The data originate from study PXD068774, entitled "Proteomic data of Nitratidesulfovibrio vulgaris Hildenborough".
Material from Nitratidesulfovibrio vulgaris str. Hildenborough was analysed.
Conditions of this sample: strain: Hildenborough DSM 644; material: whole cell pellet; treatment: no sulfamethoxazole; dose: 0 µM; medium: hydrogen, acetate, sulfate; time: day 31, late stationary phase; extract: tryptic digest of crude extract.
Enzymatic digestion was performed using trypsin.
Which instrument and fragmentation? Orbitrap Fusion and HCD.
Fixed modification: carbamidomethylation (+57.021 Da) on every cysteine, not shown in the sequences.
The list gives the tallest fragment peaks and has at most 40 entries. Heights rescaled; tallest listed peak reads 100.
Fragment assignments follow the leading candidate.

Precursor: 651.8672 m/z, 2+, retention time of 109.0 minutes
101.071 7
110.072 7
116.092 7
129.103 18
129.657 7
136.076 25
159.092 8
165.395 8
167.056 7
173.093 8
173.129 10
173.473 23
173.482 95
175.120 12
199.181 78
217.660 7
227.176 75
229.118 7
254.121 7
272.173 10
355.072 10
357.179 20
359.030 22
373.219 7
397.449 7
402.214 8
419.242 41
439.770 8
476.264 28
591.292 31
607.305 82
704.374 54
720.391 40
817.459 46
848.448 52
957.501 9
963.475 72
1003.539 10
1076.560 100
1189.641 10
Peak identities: 101.071: Q immonium, 175.120: y1, 199.181: a2, 227.176: b2, 229.118: internal LD, 357.179: internal LDQ, 402.214: y3-NH3, 419.242: y3, 607.305: y5, 720.391: y6, 848.448: y7, 963.475: y8, 1076.560: y9, 1189.641: y10
Possible sequences:
* LLLDQLGMPFR (confidence 99%)
Modifications: none
Calculated monoisotopic mass: 1301.7166 Da
Mass error: +2.5 ppm
Backbone bonds with an ion: 8 of 10
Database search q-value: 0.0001
Protein's organism: Nitratidesulfovibrio vulgaris
Measured neutral mass: 1301.720 Da